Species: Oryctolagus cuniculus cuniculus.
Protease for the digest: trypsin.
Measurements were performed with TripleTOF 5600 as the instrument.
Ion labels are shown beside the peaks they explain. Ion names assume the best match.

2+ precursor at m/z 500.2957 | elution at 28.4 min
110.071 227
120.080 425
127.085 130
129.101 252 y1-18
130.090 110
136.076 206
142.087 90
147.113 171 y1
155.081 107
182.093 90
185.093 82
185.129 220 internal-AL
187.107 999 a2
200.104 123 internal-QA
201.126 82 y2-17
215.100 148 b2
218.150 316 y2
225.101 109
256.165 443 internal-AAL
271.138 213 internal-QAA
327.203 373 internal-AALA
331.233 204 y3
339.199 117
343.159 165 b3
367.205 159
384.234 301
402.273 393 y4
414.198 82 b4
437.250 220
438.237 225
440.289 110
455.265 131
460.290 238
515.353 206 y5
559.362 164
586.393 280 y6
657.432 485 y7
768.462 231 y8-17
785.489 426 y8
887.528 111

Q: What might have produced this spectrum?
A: DVQAALAIAK (0.99)

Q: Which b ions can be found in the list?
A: b2, b3 and b4.

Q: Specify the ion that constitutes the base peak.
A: What appears at m/z 187.107 is a2, namely the first 2 residues (DV), charge 1+, minus CO.